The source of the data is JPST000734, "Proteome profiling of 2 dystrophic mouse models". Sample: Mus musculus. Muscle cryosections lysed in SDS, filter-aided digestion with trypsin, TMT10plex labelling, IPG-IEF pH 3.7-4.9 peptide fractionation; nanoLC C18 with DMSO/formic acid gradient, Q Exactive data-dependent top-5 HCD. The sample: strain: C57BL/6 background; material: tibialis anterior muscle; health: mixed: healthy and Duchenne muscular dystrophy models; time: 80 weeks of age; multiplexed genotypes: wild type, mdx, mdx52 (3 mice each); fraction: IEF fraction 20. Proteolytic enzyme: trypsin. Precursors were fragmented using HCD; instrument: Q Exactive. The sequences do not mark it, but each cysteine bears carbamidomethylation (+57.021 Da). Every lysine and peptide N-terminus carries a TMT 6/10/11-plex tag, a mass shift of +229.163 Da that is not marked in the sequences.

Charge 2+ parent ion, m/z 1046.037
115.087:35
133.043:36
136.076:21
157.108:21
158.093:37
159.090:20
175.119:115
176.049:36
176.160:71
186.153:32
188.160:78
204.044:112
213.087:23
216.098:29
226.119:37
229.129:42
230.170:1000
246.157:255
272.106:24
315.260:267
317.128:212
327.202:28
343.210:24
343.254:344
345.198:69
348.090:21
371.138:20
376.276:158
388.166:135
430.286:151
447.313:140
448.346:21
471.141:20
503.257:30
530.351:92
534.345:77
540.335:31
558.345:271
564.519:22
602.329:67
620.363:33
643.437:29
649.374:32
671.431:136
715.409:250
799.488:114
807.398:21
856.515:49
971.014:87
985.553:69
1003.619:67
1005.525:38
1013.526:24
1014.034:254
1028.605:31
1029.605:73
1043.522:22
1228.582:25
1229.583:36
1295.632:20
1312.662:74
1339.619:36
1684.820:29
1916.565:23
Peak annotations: 175.119 -> y1 +R, 246.157 -> y2 +A, 503.257 -> y4 +QE, 602.329 -> y5 +V, 715.409 -> y6 +I, 343.254 -> b1 +I, 430.286 -> b2 +S, 558.345 -> b3 +Q, 671.431 -> b4 +I, 799.488 -> b5 +Q, 856.515 -> b6 +G, 985.553 -> b7 +E, 157.108 -> y1-H2O, 158.093 -> y1-NH3, 229.129 -> y2-NH3, 1228.582 -> y11-CH4SO, 1684.820 -> y15-CH4SO, 540.335 -> b3-H2O, 1312.662 -> b10-CH4SO, 315.260 -> a1, 530.351 -> a3, 643.437 -> a4, 1014.034 -> prec-CH4SO^2, 216.098 -> internal SQ, 230.170 -> whole tag, 1229.583 -> y11-CH4SO isotope
Sequence: ISQIQGEM[Oxidation]EDIVQEAR
Posterior probability: 99%
Mods: oxidation on M8
Elemental formula: C84[13C]4H148N23[15N]O32S
Matched intensity: 66%
Bonds covered: 12 of 15
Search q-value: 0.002
Measured neutral mass: 2090.059 Da